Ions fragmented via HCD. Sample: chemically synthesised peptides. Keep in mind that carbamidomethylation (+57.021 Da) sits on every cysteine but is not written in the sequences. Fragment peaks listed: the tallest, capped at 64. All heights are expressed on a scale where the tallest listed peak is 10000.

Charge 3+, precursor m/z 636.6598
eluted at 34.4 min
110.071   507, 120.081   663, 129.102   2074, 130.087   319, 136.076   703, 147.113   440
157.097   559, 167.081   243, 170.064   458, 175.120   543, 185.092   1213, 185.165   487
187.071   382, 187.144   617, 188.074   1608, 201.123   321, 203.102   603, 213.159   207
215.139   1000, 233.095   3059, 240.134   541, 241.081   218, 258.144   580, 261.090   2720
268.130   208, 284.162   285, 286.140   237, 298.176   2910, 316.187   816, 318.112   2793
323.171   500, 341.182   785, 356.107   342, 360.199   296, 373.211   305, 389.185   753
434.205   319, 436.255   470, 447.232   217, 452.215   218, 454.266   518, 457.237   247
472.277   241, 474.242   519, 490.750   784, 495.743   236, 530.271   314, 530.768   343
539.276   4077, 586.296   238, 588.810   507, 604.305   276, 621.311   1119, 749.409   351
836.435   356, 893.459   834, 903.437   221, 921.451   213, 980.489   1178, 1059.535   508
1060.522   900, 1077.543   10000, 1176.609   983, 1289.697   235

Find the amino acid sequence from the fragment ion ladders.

The precursor, m/z 636.6598 with charge state 3+, has neutral mass 1906.958 Da.

Series: y; read from: C-terminus; start: water plus a proton (19.018):
y1 175.120: +156.102 = R
y3 360.199: +185.079 = tentatively A + N, or G + Q, order unknown
y4 474.242: +114.043 = N
y5 621.311: +147.069 = F
y6 749.409: +128.098 = K
y7 836.435: +87.026 = S
y8 893.459: +57.024 = G
y9 980.489: +87.030 = S
y10 1077.543: +97.054 = P
y11 1176.609: +99.066 = V
y12 1289.697: +113.088 = L/I
Gap between the last y ion and the whole peptide (MH+): 618.27 = a stretch that the mass alone does not identify

Start at 1.007 (a proton) and follow the b series from the N-terminus:
b2 261.090: +260.083 = tentatively E + M, order unknown
b3 318.112: +57.022 = G

The complement of y 1289.697 lies 301.16 from b 318.112: a stretch that the mass alone does not identify

What the steps support is <gap 260.083>G<gap 301.16>LVPSGSKFN<gap 185.079>R; they leave the rest open. Read L as L or I.

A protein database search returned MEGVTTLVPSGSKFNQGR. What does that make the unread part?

ME accounts for the 260.083 gap (calc. 260.083).
VTT accounts for the 301.16 gap (calc. 301.164).
QG accounts for the 185.079 gap (calc. 185.080).
The peptide's calculated mass is 1906.957 Da.

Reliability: near certain, 99%
Marked peaks:
175.120 → y1
360.199 → y3
474.242 → y4
621.311 → y5
749.409 → y6
836.435 → y7
893.459 → y8
447.232 → y8 2+
980.489 → y9
490.750 → y9 2+
1077.543 → y10
539.276 → y10 2+
1176.609 → y11
588.810 → y11 2+
1289.697 → y12
261.090 → b2
318.112 → b3
1059.535 → y10-H2O
1060.522 → y10-NH3
530.271 → y10-H2O 2+
233.095 → a2
129.102 → int. GV-CO
157.097 → int. GV
167.081 → int. PS-H2O
185.092 → int. PS
185.165 → int. LV-CO
187.071 → int. EG
187.144 → int. TL-CO
201.123 → int. VT
203.102 → int. TT
213.159 → int. LV
215.139 → int. TL
240.134 → int. GVT-H2O
258.144 → int. GVT
268.130 → int. EGV-H2O
284.162 → int. VPS
286.140 → int. EGV
298.176 → int. TTL-H2O
316.187 → int. TTL
341.182 → int. VPSG
457.237 → int. PSGSK
604.305 → int. PSGSKF
120.081 → imm(F)
530.768 → y10-H2O 2+ isotope